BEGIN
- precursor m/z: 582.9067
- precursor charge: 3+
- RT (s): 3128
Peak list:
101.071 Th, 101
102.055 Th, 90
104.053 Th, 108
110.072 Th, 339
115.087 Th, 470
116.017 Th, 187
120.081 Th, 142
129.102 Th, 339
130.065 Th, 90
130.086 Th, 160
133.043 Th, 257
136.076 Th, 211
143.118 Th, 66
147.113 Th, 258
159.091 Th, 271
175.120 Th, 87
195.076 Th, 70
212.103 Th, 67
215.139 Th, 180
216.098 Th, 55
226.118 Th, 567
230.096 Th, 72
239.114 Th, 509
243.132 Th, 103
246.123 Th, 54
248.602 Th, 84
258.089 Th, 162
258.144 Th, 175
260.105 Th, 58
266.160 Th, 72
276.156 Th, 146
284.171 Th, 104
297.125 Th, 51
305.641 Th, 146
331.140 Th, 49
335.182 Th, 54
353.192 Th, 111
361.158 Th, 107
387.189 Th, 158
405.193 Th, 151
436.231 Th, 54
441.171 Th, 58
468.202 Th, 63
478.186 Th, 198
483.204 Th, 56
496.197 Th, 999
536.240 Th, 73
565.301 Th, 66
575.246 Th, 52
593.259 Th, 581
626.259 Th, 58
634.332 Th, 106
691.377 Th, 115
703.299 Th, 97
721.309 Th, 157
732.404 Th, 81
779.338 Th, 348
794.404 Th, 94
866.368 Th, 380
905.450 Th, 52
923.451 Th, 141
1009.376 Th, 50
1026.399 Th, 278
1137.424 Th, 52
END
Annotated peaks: 101.071: immonium Q; 102.055: immonium E; 104.053: immonium M; 110.072: immonium H; 129.102: y1-H2O; 130.086: y1-NH3; 133.043: immonium C(cam); 147.113: y1; 159.091: immonium W; 226.118: int. PQ; 230.096: int. PC(+57.02)-CO; 239.114: b2; 248.602: b4²⁺; 258.089: int. PC(+57.02); 258.144: y2-H2O; 260.105: y4-NH3²⁺; 276.156: y2; 297.125: b5²⁺; 331.140: int. SWG; 361.158: b6²⁺; 387.189: y3-H2O; 405.193: y3; 441.171: b7²⁺; 468.202: a4; 478.186: b4-H2O; 483.204: int. PC(+57.02)PQ; 496.197: b4; 536.240: y4; 575.246: b5-H2O; 626.259: y10²⁺; 703.299: b6-H2O; 721.309: b6; 779.338: y6; 866.368: y7; 1009.376: y8-NH3; 1026.399: y8; 1137.424: b9-NH3
Peptide call: HTPC(+57.02)PQC(+57.02)SWGMEEK - secure, 99%
Modified residues: carbamidomethylation on C4 and carbamidomethylation on C7 | Elemental formula: C72H107N21O24S3 | Calculated mass: 1745.6960 Da | Protein match: Ethanolamine kinase 2 (ETNK2, Q9NVF9) | Species: Homo sapiens | Measured neutral mass: 1745.698 Da

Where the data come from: Source organism: Homo sapiens. Conditions of this sample: material: ejaculated spermatozoa. The protease here was trypsin. Fragment ions were generated by HCD.